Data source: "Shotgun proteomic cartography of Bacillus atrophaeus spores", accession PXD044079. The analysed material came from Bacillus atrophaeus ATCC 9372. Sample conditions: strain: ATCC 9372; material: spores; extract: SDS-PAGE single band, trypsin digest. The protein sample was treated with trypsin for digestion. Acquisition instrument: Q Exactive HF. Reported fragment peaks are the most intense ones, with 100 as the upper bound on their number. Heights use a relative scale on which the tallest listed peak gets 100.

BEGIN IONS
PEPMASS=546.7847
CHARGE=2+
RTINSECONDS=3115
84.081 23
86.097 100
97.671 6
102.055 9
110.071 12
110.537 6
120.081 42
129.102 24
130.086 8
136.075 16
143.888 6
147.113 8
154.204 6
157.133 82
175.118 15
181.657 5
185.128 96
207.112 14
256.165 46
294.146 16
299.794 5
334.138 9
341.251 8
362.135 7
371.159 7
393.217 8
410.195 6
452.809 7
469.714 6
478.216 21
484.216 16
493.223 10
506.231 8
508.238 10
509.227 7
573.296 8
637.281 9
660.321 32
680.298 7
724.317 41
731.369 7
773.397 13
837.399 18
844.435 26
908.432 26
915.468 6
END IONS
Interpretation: LAALSEDVM[+15.9949]K [99%]
PTMs: oxidation on M9; Elemental formula: C46H81N11O17S; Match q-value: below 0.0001; Protein: Phosphoglucomutase (BATR1942_02255, A0ABN3Z9K5); Protein's organism: Bacillus atrophaeus; Precursor neutral mass: 1091.555 Da; Residues whose order the peaks leave open: L1-A2
Labelled peaks: Imm-L/I (86.097); b2 (185.128); a2 (157.133); b3 (256.165); y6 (724.317); y6-64 (660.321); y8 (908.432); y8-64 (844.435); y1-18 (129.102); Imm-K-17 (84.081); y7 (837.399); y2 (294.146); y7-64 (773.397); y4 (508.238); Imm-E (102.055); y5 (637.281); y3 (393.217); y1 (147.113); y1-17 (130.086); int DVM[+15.9949] (362.135); y7-18(2+) (410.195)